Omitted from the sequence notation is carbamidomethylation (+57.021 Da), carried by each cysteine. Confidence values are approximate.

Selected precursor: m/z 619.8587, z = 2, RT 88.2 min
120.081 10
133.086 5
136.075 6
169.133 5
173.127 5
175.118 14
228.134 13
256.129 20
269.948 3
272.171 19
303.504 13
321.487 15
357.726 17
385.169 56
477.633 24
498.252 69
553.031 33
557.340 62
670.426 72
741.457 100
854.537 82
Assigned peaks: y1 +R at 175.118; y2 +P at 272.171; y5 +VSV at 557.340; y6 +L at 670.426; y7 +A at 741.457; y8 +L at 854.537; b2 +(+27.99)-NL at 256.129; b3 +E at 385.169; b4 +L at 498.252; a2 at 228.134
Leading candidate: (+27.99)-NLELALVSVPR
How sure: good
Molecular formula: C55H95N15O17 | Precursor error: -0.2 ppm | Intensity explained: 79% | Backbone bonds with an ion: 7 of 10 | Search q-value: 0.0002 | Source protein: Uncharacterized protein (CHLRE_17g712300v5, A0A2K3CPR2) | Taxon: Chlamydomonas reinhardtii | Observed mass: 1237.703 Da | Residues whose order the peaks leave open: N1-L2, V7-V9

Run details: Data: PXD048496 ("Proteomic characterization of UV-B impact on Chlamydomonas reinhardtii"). Sampled organism(s): Chlamydomonas reinhardtii. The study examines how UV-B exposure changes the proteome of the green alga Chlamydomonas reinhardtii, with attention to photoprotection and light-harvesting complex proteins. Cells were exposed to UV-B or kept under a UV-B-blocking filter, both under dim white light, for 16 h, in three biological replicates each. Recorded for this sample: material: cells, membrane-enriched pellet; treatment: UV-B; time: 16 h; medium: High Salt Medium. For digestion, trypsin was used. The peptides were measured on Q Exactive HF.